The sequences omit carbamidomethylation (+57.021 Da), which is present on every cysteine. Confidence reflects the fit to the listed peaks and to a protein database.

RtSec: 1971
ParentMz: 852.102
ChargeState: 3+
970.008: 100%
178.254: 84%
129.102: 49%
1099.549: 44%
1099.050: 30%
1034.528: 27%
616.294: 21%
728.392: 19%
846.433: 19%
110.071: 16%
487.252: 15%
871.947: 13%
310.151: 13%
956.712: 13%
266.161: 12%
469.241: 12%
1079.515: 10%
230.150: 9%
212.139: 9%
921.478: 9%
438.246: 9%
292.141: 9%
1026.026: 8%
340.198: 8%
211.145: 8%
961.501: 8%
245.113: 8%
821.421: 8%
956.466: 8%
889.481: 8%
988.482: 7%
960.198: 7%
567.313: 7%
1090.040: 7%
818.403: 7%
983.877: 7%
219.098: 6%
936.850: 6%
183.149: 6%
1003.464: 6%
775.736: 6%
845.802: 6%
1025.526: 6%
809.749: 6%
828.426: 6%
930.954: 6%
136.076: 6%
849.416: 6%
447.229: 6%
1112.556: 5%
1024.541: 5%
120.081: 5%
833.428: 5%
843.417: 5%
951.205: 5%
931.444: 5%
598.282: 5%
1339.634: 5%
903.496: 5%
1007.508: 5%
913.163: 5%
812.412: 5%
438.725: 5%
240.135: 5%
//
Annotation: 212.14: int(TK-H2O), 230.15: int(TK), 340.20: b_4-H2O, 469.24: b_5-H2O, 487.25: b_5, 598.28: b_6-H2O, 616.29: b_6, 728.39: y_12++, 775.74: y_20+++, 812.41: b_8, 818.40: b_16-H2O++, 821.42: y_14++, 828.43: y_22+++, 846.43: p-NH3+++, 871.95: y_15++, 921.48: y_16++, 961.50: y_17-NH3++, 970.01: y_17++, 1025.53: y_18-H2O++, 1026.03: y_18-H2O++ isotope, 1034.53: y_18++, 1090.04: y_19-H2O++, 1099.05: y_19++, 1099.55: y_19++ isotope, 1112.56: y_9-NH3
Peptide matches:
1) AGTKEEPVTADVINPMALRQREE - 0.90
Molecular formula: C107H180N32O38S; Share of listed intensity explained: 51%; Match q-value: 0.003; Species: Homo sapiens; Order not fixed by the main ion series: G2-T3, A10-D11, V12-E23

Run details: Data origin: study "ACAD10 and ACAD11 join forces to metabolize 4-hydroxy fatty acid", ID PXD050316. The sample analysed here came from Homo sapiens. Sample conditions: material: cell lysate affinity pull-down; extract: anti-HA pull-down. Digested with Glu-C. Run on Orbitrap Fusion Lumos, fragmented with HCD.